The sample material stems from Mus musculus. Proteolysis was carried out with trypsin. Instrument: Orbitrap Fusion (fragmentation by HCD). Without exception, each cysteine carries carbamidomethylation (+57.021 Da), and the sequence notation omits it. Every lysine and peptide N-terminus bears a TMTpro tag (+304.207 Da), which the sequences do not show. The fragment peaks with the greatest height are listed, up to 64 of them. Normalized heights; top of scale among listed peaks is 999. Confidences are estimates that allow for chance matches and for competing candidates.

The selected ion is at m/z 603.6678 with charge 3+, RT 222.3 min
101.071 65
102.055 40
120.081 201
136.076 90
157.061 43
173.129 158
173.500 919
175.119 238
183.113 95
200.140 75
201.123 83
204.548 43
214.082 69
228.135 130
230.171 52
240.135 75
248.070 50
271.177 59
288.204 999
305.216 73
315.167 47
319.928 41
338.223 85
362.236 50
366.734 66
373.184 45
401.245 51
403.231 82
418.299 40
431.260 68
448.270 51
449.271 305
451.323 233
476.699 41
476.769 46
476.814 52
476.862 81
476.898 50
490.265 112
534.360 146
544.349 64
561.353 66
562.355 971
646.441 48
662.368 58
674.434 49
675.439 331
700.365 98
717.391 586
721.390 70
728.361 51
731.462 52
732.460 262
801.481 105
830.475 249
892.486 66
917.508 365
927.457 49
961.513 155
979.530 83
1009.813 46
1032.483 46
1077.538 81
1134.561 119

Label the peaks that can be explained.
175.119 -> y1+ +R, 288.204 -> y2+ +I, 403.231 -> y3+ +D, 490.265 -> y4+ +S, 717.391 -> y6+ +NI, 830.475 -> y7+ +I, 917.508 -> y8+ +S, 1077.538 -> y9+ +C, 1134.561 -> y10+ +G, 362.236 -> b1+ +G, 449.271 -> b2+ +S, 562.355 -> b3+ +L, 675.439 -> b4+ +L, 732.460 -> b5+ +G, 892.486 -> b6+ +C, 979.530 -> b7+ +S, 271.177 -> y2-NH3+, 700.365 -> y6-NH3+, 431.260 -> b2-H2O+, 544.349 -> b3-H2O+, 961.513 -> b7-H2O+, 534.360 -> a3+, 173.129 -> int. SL-CO, 183.113 -> int. SL-H2O, 200.140 -> int. IN-CO, 201.123 -> int. SL, 228.135 -> int. IN, 248.070 -> int. CS, 315.167 -> int. SIN, 305.216 -> cleaved tag

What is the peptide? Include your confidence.
GSLLGCSINISDIR [0.99]

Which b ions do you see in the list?
b1, b2, b3, b4, b5, b6 and b7.

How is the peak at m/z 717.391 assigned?
The signal at m/z 717.391 corresponds to y6+, namely the last 6 residues (NISDIR), charge 1+.

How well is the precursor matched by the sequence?
Error +1.6 ppm vs. calculated m/z 603.6668.